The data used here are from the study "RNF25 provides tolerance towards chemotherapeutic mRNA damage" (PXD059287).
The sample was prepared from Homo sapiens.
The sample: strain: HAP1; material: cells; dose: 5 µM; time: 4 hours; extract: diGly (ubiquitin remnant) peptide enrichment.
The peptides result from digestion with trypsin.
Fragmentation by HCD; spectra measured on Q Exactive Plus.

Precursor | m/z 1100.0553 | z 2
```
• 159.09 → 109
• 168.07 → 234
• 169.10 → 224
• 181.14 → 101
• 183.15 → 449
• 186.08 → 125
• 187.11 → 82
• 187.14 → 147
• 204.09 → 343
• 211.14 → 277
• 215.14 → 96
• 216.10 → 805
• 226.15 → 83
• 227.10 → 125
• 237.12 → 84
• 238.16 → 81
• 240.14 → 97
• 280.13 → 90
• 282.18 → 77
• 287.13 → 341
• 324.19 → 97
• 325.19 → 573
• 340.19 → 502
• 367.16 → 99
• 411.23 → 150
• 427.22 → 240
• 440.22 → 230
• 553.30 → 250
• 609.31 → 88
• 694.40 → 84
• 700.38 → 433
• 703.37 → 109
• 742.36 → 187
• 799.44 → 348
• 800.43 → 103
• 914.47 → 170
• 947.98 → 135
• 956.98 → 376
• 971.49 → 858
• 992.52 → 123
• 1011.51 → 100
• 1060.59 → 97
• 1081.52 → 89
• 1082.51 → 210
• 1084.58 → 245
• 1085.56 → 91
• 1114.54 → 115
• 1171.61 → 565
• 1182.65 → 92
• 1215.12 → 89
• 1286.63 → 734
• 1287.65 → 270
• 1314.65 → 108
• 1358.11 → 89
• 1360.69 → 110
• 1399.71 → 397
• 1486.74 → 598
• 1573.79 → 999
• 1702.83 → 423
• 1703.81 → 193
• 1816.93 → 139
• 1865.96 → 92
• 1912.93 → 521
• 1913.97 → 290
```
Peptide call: SQAPLESSLDSLGDVFLDSGR[+6.0201] (99%)
Formula: C87[13C]6H149N25O36; Precursor error: +7.4 ppm; Share of listed intensity explained: 72%; Bond coverage: 18 of 20; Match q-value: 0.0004
Fragment assignments:
AP internal 169.10
y1 181.14
PL-CO internal 183.15
PL internal 211.14
b2 216.10
y2 238.16
APL internal 282.18
b3 287.13
y3 325.19
PLE internal 340.19
b4-NH3 367.16
APLE internal 411.23
PLES internal 427.22
y4 440.22
y5 553.30
y6 700.38
y7 799.44
y8 914.47
y18-H2O 2+ 947.98
y18 2+ 956.98
y9 971.49
y19 2+ 992.52
y10 1084.58
y11 1171.61
y12 1286.63
y13 1399.71
y14 1486.74
y15 1573.79
y16 1702.83
y18 1912.93